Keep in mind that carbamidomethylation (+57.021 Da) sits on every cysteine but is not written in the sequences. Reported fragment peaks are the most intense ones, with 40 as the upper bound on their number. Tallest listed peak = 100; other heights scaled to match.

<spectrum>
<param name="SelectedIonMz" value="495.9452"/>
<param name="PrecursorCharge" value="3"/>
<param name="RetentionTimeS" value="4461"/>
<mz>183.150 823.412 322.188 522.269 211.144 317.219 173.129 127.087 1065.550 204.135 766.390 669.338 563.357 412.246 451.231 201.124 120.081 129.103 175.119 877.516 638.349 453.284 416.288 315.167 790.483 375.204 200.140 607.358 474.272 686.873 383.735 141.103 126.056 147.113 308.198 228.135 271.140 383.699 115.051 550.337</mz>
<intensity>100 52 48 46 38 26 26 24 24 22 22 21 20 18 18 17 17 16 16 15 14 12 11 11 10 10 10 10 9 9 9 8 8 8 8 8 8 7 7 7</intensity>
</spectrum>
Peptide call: LPPIK[GG]GPFAEFR
Confidence: 0.99
Modified residues: a diglycine remnant of ubiquitin on K5
Calculated mass: 1484.8140 Da
Error: -0.1 ppm
Matched intensity: 62%
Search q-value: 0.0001
Observed mass: 1484.814 Da
Residues the ladder does not order: none
Identified fragments: 120.08 imm. F | 175.12 y1+ | 183.15 a2+ | 211.14 b2+ | 308.20 b3+ | 322.19 y2+ | 383.70 y6++ | 451.23 y3+ | 453.28 internal PIK[GG] | 474.27 b8-NH3++ | 522.27 y4+ | 550.34 internal PPIK[GG] | 607.36 internal PPIK[GG]G | 638.35 y10++ | 669.34 y5+ | 686.87 y11++ | 766.39 y6+ | 823.41 y7+ | 1065.55 y8+
Probable co-eluting peptide: LSNIFVIGK/2 at m/z 495.80, with 147.11 y1+ | 201.12 b2+ | 204.14 y2+ | 315.17 b3+ | 317.22 y3+ | 416.29 y4+ | 563.36 y5+ | 790.48 y7+ | 877.52 y8+

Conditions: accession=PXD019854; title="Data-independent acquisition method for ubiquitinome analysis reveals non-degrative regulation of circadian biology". Species: Homo sapiens. Lysis in SDC buffer, reduction/alkylation, trypsin/LysC digestion; basic reversed-phase fractionation into 96 fractions concatenated into pools; K-ε-GG antibody diGly enrichment; nanoLC (50 cm C18) on Q Exactive HF-X, DDA Top12 HCD for library. The sample: strain: U2OS; material: cells; treatment: MG132 (proteasome inhibitor); dose: 10 µM; time: 4 h; medium: DMEM with 10% fetal bovine serum; extract: diGly (K-ε-GG) antibody enrichment; fraction: pool P2. The proteins had been digested by trypsin. The fragmentation method was HCD.